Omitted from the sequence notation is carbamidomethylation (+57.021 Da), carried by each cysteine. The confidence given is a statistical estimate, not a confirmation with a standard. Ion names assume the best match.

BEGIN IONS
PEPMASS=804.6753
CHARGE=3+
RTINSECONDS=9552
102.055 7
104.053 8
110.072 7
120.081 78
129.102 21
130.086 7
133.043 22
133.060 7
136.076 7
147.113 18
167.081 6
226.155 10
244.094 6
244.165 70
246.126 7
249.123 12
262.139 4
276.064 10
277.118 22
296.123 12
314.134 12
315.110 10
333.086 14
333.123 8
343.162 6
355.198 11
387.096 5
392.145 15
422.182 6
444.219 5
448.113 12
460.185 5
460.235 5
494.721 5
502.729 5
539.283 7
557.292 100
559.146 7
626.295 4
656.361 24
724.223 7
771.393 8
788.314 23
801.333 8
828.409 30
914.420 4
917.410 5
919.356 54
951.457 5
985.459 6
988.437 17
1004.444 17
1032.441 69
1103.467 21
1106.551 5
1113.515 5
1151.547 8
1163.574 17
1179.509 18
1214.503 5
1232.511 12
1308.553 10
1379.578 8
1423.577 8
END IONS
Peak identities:
147.113: y1
244.165: y2
460.235: y4
557.292: y5
656.361: y6
771.393: y7
828.409: y8
988.437: y9
494.721: y9++
1103.467: y10
1232.511: y11
1379.578: y12
788.314: b7
919.356: b8
460.185: b8++
1032.441: b9
1179.509: b10
1308.553: b11
1423.577: b12
129.102: y1-H2O
130.086: y1-NH3
226.155: y2-H2O
355.198: y3-H2O
539.283: y5-H2O
1214.503: y11-H2O
1004.444: a9
249.123: internal FE-CO
276.064: internal DC
277.118: internal FE
296.123: internal PSE-H2O
314.134: internal PSE
333.086: internal DCG
392.145: internal FED
448.113: internal DCGD
102.055: imm E
104.053: imm M
120.081: imm F
133.043: imm C(cam)
Candidate peptides:
1. DSAQRDDMIFEDCGDVPSEPK as its M+1 isotope: fairly high
Modifications: only the fixed ones
Elemental formula: C98H151N27O40S2
Calculated mass: 2410.0053 Da
Explained intensity: 82%
Cleavages seen: 13 of 20
Order not shown by the fragments: D1-D7, S18-E19

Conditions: Sampled organism(s): Homo sapiens. Conditions of this sample: material: cell line; strain: PEO4. Peptides were generated by digestion with trypsin. MS/MS fragmentation: HCD.